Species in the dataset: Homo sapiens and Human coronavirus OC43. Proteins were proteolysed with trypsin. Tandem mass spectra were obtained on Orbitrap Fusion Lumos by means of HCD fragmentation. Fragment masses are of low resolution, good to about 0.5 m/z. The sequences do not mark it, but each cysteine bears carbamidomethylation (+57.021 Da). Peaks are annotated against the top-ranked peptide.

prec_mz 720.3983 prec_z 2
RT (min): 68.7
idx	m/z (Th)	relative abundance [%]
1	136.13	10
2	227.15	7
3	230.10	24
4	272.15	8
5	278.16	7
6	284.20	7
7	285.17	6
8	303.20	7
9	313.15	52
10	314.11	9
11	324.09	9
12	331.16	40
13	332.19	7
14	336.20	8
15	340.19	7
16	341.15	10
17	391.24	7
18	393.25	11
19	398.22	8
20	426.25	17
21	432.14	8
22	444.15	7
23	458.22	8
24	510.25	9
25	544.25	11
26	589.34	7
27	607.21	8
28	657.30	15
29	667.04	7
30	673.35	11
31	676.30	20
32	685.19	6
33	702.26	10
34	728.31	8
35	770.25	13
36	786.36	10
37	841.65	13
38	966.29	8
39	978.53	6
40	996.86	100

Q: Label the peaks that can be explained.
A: 227.15 = y2 | 340.19 = y3 | 510.25 = y5 | 673.35 = y6 | 786.36 = y7 | 230.10 = b2 | 331.16 = b3 | 444.15 = b4 | 978.53 = y9-H2O | 313.15 = b3-H2O | 426.25 = b4-H2O | 303.20 = a3 | 136.13 = imm. Y

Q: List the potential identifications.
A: DNTIPLLYGILAH [0.99]

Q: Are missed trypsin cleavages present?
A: Zero.

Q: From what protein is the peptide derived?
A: Centrosomal protein 20 (CEP20, Q96NB1, Homo sapiens), residues 101 to 113.

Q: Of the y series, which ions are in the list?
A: y2, y3, y5, y6 and y7.